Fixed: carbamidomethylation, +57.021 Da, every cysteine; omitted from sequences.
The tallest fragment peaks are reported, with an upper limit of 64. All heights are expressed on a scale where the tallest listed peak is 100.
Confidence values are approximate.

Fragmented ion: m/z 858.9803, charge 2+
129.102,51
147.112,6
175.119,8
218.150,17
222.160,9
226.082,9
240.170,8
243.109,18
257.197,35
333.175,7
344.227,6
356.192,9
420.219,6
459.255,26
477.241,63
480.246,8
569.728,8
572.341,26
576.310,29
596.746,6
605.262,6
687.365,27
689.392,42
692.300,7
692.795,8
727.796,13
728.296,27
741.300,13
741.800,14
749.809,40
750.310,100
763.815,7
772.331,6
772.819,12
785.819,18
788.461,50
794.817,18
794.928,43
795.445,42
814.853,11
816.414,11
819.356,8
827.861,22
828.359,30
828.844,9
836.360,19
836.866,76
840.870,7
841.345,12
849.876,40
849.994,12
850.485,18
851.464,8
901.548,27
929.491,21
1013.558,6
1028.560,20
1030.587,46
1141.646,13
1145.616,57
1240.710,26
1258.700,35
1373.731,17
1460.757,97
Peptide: KKSDIDEIVLVGGSTR
Certainty: very high, 99%
Modified residues: none; Elemental formula: C73H129N21O26; Monoisotopic mass: 1715.9418 Da; Precursor mass error: +2.5 ppm; Explained intensity: 50%; Cleavages seen: 13 of 15; From protein: Endoplasmic reticulum chaperone BiP (HSPA5, P11021); Location: 352-367
Fragment ions:
mz,ion
175.119,y1
420.219,y4
477.241,y5
576.310,y6
689.392,y7
788.461,y8
901.548,y9
1030.587,y10
1145.616,y11
1258.700,y12
1373.731,y13
1460.757,y14
794.928,y15++
257.197,b2
344.227,b3
459.255,b4
572.341,b5
687.365,b6
816.414,b7
929.491,b8
1028.560,b9
1141.646,b10
1240.710,b11
1013.558,y10-NH3
240.170,b2-NH3

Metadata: This one is from Homo sapiens. Fragment ions were generated by HCD.